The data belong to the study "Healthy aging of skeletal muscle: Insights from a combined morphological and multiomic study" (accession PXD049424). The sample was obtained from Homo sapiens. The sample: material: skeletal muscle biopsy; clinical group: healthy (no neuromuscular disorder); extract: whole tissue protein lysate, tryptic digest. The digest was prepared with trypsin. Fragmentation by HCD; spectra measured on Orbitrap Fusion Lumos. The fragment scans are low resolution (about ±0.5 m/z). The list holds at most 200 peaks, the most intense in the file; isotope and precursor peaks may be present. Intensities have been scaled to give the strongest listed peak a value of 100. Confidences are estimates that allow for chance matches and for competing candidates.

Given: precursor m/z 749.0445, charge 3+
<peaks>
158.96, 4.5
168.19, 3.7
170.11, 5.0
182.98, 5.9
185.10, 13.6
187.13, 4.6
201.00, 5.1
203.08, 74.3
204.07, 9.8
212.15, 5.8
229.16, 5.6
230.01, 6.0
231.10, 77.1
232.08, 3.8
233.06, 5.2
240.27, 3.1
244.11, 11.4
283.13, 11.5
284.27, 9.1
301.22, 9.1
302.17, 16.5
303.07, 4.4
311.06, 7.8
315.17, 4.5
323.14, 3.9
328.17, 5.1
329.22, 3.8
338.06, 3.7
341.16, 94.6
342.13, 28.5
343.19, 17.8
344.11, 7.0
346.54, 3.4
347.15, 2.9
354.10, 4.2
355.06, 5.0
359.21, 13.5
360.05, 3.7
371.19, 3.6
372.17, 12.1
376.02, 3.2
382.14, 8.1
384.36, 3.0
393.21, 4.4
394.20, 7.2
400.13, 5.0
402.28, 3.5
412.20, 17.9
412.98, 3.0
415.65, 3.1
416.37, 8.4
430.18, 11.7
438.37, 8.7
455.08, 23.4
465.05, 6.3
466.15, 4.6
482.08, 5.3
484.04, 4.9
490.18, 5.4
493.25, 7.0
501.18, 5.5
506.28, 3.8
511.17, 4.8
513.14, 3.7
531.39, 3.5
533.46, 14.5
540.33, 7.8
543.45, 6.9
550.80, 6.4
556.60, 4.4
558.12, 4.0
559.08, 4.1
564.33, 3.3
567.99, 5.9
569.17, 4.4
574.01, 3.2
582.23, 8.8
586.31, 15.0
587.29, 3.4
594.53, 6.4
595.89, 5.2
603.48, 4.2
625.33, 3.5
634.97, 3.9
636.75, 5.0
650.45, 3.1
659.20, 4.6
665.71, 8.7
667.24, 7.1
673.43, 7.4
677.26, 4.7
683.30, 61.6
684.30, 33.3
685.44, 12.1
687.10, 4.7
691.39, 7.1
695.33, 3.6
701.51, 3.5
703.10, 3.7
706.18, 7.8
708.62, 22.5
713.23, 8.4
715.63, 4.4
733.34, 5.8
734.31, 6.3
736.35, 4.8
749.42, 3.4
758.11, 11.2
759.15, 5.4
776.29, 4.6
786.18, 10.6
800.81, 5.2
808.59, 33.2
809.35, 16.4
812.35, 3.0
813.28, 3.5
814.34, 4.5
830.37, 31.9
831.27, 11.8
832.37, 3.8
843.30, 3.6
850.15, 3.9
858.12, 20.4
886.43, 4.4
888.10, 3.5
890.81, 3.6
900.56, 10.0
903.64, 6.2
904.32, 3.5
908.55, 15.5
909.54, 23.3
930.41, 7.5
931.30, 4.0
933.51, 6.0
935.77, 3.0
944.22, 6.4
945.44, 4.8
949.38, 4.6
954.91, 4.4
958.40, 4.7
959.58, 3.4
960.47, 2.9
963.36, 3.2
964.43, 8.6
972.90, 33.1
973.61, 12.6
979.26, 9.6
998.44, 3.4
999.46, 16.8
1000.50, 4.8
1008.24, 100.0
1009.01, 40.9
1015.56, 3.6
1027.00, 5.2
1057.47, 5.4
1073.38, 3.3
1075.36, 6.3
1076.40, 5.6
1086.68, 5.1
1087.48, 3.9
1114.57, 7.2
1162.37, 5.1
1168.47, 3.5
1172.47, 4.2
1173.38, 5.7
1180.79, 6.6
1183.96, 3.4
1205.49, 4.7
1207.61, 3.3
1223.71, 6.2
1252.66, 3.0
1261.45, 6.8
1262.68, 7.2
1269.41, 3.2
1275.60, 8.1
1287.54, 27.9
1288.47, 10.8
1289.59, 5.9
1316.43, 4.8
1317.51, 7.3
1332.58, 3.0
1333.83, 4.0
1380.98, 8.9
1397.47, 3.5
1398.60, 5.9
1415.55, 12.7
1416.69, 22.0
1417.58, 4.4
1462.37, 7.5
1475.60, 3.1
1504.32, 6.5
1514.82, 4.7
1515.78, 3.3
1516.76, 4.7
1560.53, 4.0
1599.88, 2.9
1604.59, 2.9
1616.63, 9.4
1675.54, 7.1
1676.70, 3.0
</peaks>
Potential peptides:
- TEAGATVTVKDDQVFPMNPPK, confident
Chemical formula: C98H157N25O33S
Precursor mass error: +0.9 ppm
Matched intensity: 44%
Cleavages seen: 15 of 20
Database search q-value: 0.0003
Measured neutral mass: 2244.112 Da
Order not fixed by the main ion series: T1-E2, V9-K10, Q13-F15, P20-K21
What each peak is:
1008.24 y19++
341.16 y3
231.10 b2
203.08 a2
683.30 y6
684.30 y6 iso1
808.59 y14++
972.90 y18++
830.37 y7 or b9
1287.54 y11
455.08 y4
708.62 y12++ or b14++
858.12 y15++
412.20 b5-H2O
999.46 y19-NH3++ or y19-H2O++
302.17 b3
908.55 y16++
586.31 y5
359.21 b4
1415.55 y12 or b14
430.18 b5
244.11 y2
758.11 y13++
1288.47 y11 iso1
713.23 b8-H2O
1057.47 y9
958.40 b10
1172.47 y10
360.05 b4 iso1
513.14 b6-H2O
959.58 b10 iso1
587.29 y5 iso1